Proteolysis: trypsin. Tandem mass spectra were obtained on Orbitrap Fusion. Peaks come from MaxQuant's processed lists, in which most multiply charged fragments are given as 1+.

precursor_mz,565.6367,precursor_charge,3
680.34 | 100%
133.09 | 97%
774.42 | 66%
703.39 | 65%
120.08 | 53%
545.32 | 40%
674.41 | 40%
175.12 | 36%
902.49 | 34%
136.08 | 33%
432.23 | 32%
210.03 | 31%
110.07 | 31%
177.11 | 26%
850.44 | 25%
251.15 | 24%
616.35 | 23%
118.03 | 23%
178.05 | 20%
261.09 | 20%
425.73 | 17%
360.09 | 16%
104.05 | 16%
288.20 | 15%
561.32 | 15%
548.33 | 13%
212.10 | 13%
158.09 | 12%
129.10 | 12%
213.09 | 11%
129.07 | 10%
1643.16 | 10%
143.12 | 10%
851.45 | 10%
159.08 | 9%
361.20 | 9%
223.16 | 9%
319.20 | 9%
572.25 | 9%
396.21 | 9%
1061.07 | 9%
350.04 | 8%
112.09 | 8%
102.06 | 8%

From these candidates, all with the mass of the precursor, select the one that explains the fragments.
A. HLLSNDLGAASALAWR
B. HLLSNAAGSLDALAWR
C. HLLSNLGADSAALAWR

It is A, HLLSNDLGAASALAWR. Series b and y, matched ions: 12 for A, 7 for B and 7 for C.

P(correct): 99%
Assignments:
- 680.34: b6
- 774.42: y7
- 703.39: y6
- 545.32: y4
- 175.12: y1
- 902.49: y9
- 432.23: y3
- 110.07: imm(H)
- 850.44: b8
- 251.15: b2
- 616.35: y5
- 425.73: b8++
- 158.09: y1-NH3
- 129.07: GA internal
- 159.08: AS internal
- 361.20: y2
- 223.16: a2
- 112.09: imm(R-NH3)